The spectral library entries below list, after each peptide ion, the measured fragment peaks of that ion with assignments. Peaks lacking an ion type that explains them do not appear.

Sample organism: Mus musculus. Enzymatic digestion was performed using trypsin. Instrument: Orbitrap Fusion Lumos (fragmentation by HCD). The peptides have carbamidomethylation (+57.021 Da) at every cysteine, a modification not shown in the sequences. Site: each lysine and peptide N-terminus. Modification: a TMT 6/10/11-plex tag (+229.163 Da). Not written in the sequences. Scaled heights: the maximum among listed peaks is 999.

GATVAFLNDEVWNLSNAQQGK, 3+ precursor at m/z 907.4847
120.081 (166) [F immonium]
159.092 (322) [W immonium]
228.134 (66) [int. LN]
230.077 (79) [int. ND]
230.170 (222) [tag ion]
245.077 (65) [int. DE]
301.130 (101) [int. WN]
343.161 (94) [int. LND]
358.229 (67) [b2]
359.120 (88) [int. NDE]
376.276 (164) [y1]
433.298 (497) [y2]
459.277 (194) [b3]
530.350 (81) [a4]
544.330 (95) [y3-NH3]
558.345 (377) [b4]
561.356 (363) [y3]
629.382 (999) [b5]
672.389 (109) [y4-NH3]
689.415 (265) [y4]
748.456 (116) [a6]
760.451 (214) [y5]
776.451 (998) [b6]
874.495 (226) [y6]
889.535 (377) [b7]
944.502 (110) [y7-NH3]
961.526 (466) [y7]
1003.577 (156) [b8]
1074.610 (128) [y8]
1118.604 (280) [b9]
1188.653 (137) [y9]
1247.646 (419) [b10]
1346.716 (227) [b11]
1347.718 (240) [b11 isotope]
1374.731 (84) [y10]
Match probability: 99%

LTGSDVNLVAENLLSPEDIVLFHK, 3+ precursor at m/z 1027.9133
201.087 (64) [int. AE]
227.102 (43) [int. PE]
230.170 (185) [tag ion]
315.129 (49) [int. AEN]
342.130 (186) [int. PED]
343.254 (67) [b1]
376.276 (346) [y1]
429.162 (77) [int. SPED]
444.302 (47) [b2]
455.214 (84) [int. PEDI]
513.335 (425) [y2]
554.282 (53) [int. PEDIV]
588.356 (54) [b4]
660.403 (368) [y3]
703.382 (485) [b5]
773.487 (292) [y4]
802.451 (290) [b6]
872.554 (159) [y5]
916.493 (999) [b7]
985.638 (77) [y6]
1001.582 (70) [a8]
1029.577 (582) [b8]
1100.660 (75) [y7]
1128.646 (390) [b9]
1199.681 (135) [b10]
1326.761 (353) [y9]
1328.727 (87) [b11]
1413.793 (206) [y10]
1442.765 (109) [b12]
1526.876 (121) [y11]
1555.848 (43) [b13]
Match probability: 99%